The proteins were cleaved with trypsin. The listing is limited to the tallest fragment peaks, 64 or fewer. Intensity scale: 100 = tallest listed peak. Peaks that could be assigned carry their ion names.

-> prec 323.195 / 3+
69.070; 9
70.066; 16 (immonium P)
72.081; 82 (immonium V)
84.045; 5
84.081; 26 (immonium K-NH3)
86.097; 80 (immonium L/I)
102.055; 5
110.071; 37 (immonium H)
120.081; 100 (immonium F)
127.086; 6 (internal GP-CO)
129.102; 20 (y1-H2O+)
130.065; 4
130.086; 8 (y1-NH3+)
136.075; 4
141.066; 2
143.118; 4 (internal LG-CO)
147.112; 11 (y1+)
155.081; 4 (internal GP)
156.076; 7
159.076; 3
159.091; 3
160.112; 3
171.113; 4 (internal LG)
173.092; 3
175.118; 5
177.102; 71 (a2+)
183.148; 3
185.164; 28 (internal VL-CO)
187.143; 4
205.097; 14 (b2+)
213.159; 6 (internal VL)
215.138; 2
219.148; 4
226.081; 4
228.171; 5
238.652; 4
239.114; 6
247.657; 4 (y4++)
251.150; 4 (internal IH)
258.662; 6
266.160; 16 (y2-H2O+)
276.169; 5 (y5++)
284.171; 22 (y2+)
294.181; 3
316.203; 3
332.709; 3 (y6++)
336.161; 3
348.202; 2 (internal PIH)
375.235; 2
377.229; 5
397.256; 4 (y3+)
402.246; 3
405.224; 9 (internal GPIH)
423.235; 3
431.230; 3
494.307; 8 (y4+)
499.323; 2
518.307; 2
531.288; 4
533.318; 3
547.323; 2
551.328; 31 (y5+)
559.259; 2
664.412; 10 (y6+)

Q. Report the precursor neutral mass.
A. Evaluating 3 × (m/z − 1.00728) gives 966.563 Da.

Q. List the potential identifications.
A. GFVLGPIHK (prob. 99%)

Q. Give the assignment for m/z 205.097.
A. Assignment for m/z 205.097: b2+, i.e. the first 2 residues (GF), charge 1+.

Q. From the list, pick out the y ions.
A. y1, y2, y3, y4, y5 and y6.